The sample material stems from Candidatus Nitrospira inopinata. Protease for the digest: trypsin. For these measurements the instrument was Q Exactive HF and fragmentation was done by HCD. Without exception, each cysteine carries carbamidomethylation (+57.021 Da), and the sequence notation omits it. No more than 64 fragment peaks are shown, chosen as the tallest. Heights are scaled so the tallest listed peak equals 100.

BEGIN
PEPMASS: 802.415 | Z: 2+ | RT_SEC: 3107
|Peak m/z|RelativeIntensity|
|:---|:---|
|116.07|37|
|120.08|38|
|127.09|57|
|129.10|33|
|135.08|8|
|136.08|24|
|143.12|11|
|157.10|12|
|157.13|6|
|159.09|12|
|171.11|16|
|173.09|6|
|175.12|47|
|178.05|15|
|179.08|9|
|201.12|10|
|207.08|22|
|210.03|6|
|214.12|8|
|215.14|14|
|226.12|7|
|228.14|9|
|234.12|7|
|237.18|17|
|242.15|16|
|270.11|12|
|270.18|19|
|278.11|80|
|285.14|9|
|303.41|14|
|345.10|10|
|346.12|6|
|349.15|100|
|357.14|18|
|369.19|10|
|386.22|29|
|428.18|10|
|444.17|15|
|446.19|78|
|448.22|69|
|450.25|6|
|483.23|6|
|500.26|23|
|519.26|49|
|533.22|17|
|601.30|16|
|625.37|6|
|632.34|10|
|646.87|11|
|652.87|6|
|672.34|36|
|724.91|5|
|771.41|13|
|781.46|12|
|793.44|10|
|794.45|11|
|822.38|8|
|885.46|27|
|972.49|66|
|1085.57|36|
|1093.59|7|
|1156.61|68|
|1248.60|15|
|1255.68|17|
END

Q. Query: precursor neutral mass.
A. Taking the proton mass 1.00728 off the m/z and then multiplying by 2 gives 1602.815 Da.

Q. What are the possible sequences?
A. [Carbamyl]-YAAVALSNVATNPNR
Confidence in the match: very likely

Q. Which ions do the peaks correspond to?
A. y1 = 175.12; y3 = 386.22; y4 = 500.26; y5 = 601.30; y6 = 672.34; y7 = 771.41; y8 = 885.46; y9 = 972.49; y10 = 1085.57; y11 = 1156.61; y12 = 1255.68; b1 = 207.08; b2 = 278.11; b3 = 349.15; b4 = 448.22; b5 = 519.26; b6 = 632.34; y3-NH3 = 369.19; y4-NH3 = 483.23; a1 = 179.08; int. AV-CO = 143.12; int. AV = 171.11; int. AT = 173.09; int. LS = 201.12; int. NV = 214.12; int. AAV = 242.15; immonium Y = 136.08